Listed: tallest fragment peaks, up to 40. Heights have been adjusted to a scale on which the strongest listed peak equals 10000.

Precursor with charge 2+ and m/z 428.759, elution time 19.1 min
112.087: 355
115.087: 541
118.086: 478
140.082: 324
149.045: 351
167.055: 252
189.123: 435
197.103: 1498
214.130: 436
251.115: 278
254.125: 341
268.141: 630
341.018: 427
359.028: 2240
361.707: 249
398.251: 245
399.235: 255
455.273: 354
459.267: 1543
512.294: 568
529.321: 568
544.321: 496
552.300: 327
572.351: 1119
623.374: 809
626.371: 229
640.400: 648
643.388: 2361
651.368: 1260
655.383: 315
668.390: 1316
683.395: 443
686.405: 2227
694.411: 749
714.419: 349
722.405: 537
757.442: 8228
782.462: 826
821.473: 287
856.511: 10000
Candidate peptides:
#1 GRALGGRAV, 99%
Modifications: none | Formula: C35H65N15O10 | Calculated mass: 855.5039 Da | Cleavages seen: 7 of 8 | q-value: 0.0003 | Source protein: DENN domain-containing protein 4B (DENND4B, O75064) | Residues: 304-312 | Protein's organism: Homo sapiens | Neutral mass: 855.503 Da | Stretches of unproven order: G1-R2
What each peak is: 112.087 -> imm. R-NH3, 118.086 -> y1, 189.123 -> y2, 197.103 -> b2-NH3, 214.130 -> b2, 268.141 -> b3-NH3, 361.707 -> b8-NH3++, 398.251 -> b4, 455.273 -> b5, 459.267 -> y5, 512.294 -> b6, 572.351 -> y6, 640.400 -> a7, 643.388 -> y7, 651.368 -> b7-NH3, 668.390 -> b7, 722.405 -> b8-NH3, 782.462 -> y8-NH3, 856.511 -> precursor

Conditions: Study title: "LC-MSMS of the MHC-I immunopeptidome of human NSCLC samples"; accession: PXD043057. Biological source: Homo sapiens. Sample conditions: material: lung tumor tissue; clinical group: non-small cell lung carcinoma; extract: MHC class I immunoprecipitation (W6/32), eluted peptides. No protease step here; the peptides were measured undigested. Run on orbitrap.